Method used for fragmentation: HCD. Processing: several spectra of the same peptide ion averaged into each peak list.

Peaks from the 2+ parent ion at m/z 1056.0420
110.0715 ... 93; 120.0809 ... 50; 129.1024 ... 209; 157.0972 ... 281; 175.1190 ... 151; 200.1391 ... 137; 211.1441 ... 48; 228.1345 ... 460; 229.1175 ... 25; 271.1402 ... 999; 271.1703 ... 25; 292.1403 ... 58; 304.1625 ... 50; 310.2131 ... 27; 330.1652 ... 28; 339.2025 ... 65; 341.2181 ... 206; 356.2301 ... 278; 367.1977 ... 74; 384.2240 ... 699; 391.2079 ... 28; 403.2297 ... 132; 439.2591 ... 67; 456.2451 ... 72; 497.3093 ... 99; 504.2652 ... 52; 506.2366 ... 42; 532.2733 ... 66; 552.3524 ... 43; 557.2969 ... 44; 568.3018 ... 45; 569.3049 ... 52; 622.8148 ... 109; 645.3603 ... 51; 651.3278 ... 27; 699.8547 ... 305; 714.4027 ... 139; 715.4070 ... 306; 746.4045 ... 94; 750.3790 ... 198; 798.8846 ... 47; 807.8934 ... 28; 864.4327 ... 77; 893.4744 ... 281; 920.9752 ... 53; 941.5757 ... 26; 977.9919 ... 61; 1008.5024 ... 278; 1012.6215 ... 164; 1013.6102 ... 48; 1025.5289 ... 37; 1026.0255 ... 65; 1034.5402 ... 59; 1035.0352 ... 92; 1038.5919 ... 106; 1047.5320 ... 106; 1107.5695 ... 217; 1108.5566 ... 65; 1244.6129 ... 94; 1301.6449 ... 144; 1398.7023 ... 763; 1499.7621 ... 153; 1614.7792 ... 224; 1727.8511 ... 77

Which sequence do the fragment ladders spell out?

Charge 2+ and m/z 1056.0420 put the neutral mass of the precursor at 2110.069 Da.

y series | from C-terminus | start H2O + H+ (19.018):
y1 175.1190: +156.1012 = R
y2 304.1625: +129.0435 = E
y3 403.2297: +99.0672 = V
y4 532.2733: +129.0436 = E
y5 645.3603: +113.0870 = L/I
y6 746.4045: +101.0442 = T
y7 893.4744: +147.0699 = F
y8 1008.5024: +115.0280 = D
y9 1107.5695: +99.0671 = V
y11 1301.6449: +194.0754 = a gap that may be G + H (this step gives no order)
y12 1398.7023: +97.0574 = P
y13 1499.7621: +101.0598 = T
y14 1614.7792: +115.0171 = D
y15 1727.8511: +113.0719 = L/I
The whole peptide (MH+) lies 383.23 above the last y ion, matching a gap (residues unknown)

b ions in order from the N-terminus, measured from a proton (1.007):
b ion 157.0972: +156.0899 = a gap that may be R, or G + V (this step gives no order)
b ion 271.1402: +114.0430 = N
b ion 384.2240: +113.0838 = L/I
b ion 497.3093: +113.0853 = L/I

What the steps support is [156.0899 Da]NLLDTP[194.0754 Da]VDFTLEVER; they leave the rest open. L stands for leucine or isoleucine, which have the same mass.

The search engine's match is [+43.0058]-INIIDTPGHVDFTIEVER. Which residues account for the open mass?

The gap of 156.0899 is [+43.0058]-I, calculated 156.090.
The gap of 194.0754 is GH, calculated 194.080.
Calculated mass 2110.069 Da; observed 2110.069 Da.

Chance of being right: 99%
Annotated peaks: 110.07 is immonium H; 120.08 is immonium F; 129.10 is a1; 157.10 is b1; 175.12 is y1; 200.14 is int. NI-CO; 228.13 is int. NI; 229.12 is int. ID; 271.14 is b2; 292.14 is int. PGH; 304.16 is y2; 330.17 is int. IDT; 341.22 is int. NII; 356.23 is a3; 367.20 is b3-NH3; 384.22 is b3; 391.21 is int. PGHV; 403.23 is y3; 456.25 is int. NIID; 497.31 is b4; 506.24 is int. PGHVD; 532.27 is y4; 622.81 is y10++; 645.36 is y5; 651.33 is y11++; 699.85 is y12++; 746.40 is y6; 750.38 is y13++; 798.88 is y14-H2O++; 807.89 is y14++; 864.43 is y15++; 893.47 is y7; 920.98 is y16++; 977.99 is y17++; 1008.50 is y8; 1047.53 is parent-NH3++; 1107.57 is y9; 1108.56 is y9 iso1; 1301.64 is y11; 1398.70 is y12; 1499.76 is y13; 1614.78 is y14; 1727.85 is y15